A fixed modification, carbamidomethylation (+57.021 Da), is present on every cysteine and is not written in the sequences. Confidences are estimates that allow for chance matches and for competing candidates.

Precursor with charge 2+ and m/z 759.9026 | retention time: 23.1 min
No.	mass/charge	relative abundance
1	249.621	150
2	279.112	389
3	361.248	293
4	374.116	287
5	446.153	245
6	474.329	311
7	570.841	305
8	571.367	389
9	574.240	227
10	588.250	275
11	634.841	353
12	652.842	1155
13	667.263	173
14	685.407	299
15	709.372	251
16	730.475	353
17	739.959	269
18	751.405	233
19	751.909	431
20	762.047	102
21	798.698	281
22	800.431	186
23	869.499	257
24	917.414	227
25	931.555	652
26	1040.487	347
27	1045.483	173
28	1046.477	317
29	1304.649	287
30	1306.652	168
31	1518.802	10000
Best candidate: TIEDENSKQILTK
ID confidence: confident, 99%
Chemical formula: C64H111N17O25 | Monoisotopic mass: 1517.7937 Da | Precursor error: -2.0 ppm | Explained intensity: 76% | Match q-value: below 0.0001 | Protein match: acyl-CoA oxidase (SAMN05444388_104191, A0A1M5MJ46) | Organism: Flavobacterium johnsoniae | Observed mass: 1517.791 Da | Residues the ladder does not order: E3-E5, N6-S7, L11-K13
Peaks accounted for: precursor at 1518.802 | y11^2+ at 652.842 | y8 at 931.555 | y6 at 730.475 | y4 at 474.329 | y3 at 361.248 | int. EDE at 374.116 | y11 at 1304.649 | b5 at 588.250 | y12^2+ at 709.372 | int. DENS at 446.153 | precursor-NH3^2+ at 751.405 | b8 at 917.414 | b9 at 1045.483

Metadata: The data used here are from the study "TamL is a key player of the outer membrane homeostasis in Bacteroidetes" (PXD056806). Sample from Flavobacterium johnsoniae. The sample: medium: CYE medium. Protease used: trypsin. Instrument of acquisition: timsTOF Pro.